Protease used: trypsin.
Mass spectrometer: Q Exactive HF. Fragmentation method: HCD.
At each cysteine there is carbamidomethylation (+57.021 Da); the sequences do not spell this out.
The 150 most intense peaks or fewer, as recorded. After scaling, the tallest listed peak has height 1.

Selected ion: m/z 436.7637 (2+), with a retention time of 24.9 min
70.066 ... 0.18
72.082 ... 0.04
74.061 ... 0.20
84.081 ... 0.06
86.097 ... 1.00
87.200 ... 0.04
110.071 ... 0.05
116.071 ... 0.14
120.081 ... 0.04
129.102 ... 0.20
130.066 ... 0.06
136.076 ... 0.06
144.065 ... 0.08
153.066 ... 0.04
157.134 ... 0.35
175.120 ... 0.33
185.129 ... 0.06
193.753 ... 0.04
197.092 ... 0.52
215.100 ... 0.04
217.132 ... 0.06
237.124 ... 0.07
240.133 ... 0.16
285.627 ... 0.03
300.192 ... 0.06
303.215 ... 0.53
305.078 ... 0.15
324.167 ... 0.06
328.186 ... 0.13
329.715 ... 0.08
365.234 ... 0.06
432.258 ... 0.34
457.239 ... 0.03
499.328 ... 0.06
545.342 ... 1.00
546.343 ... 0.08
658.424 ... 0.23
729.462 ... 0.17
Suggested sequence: [+42.0106]-TAILEKR (0.99)
Modified residues: acetylation on the N-terminus; Molecular formula: C38H69N11O12; Intensity explained: 80%; Neutral mass: 871.513 Da
Ions assigned: 74.061 [immonium T] | 84.081 [immonium K-NH3] | 86.097 [immonium L/I] | 116.071 [a1+] | 144.065 [b1+] | 157.134 [internal AI-CO] | 175.120 [y1+] | 185.129 [internal AI] | 197.092 [b2-H2O+] | 215.100 [b2+] | 300.192 [a3+] | 303.215 [y2+] | 328.186 [b3+] | 329.715 [y5++] | 365.234 [y6++] | 432.258 [y3+] | 545.342 [y4+] | 546.343 [y4+ isotope] | 658.424 [y5+] | 729.462 [y6+]